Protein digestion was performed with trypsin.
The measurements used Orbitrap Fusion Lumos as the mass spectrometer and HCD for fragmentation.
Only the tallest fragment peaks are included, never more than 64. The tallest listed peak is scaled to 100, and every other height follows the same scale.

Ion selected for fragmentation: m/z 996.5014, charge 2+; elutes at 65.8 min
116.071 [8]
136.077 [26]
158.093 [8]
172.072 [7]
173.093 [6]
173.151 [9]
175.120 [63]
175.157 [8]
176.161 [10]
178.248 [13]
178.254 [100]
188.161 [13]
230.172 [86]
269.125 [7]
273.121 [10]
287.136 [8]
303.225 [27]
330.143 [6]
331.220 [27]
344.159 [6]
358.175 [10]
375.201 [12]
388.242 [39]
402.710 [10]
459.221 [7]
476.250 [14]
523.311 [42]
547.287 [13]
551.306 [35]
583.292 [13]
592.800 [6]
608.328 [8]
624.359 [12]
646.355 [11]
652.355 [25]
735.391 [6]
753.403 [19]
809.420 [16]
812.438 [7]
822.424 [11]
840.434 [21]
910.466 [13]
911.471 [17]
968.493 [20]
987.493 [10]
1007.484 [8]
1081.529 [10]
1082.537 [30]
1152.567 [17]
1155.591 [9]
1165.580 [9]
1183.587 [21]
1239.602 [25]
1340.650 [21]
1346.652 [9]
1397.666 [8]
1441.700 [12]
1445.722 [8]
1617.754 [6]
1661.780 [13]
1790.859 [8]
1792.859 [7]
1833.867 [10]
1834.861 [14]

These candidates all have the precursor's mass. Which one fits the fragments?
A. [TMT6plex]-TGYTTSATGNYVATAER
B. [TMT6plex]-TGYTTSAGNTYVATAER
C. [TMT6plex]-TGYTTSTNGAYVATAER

The answer is B, [TMT6plex]-TGYTTSAGNTYVATAER. Matched ions (b and y): 22 for A, 25 for B and 20 for C.

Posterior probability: 99%
Annotated peaks: {"intact tag": 230.172, "y1": 175.120, "a3": 523.311, "b2": 388.242, "b3": 551.306, "b9": 1082.537, "a1": 303.225, "b1": 331.220, "Imm-Y": 136.077, "y12": 1239.602, "b4": 652.355, "y13": 1340.650, "b10": 1183.587, "b6": 840.434, "b8": 968.493, "b5": 753.403, "y11": 1152.567, "b7": 911.471, "y7": 809.420, "y4": 476.250, "y8": 910.466, "y16": 1661.780, "y5": 547.287, "y14": 1441.700, "a4": 624.359, "y3": 375.201, "b6-H2O": 822.424, "y6": 646.355, "y3-NH3": 358.175, "precursor-H2O^2": 987.493, "int(GNT)": 273.121, "y10": 1081.529, "a10": 1155.591, "b10-H2O": 1165.580, "b11": 1346.652, "y2-NH3": 287.136, "y1-NH3": 158.093, "y9-NH3": 1007.484, "b12": 1445.722, "a6": 812.438, "y4-NH3": 459.221, "int(GN)": 172.072, "int(AT)": 173.093, "b5-H2O": 735.391, "int(SAGN)": 330.143, "int(AGNT)": 344.159}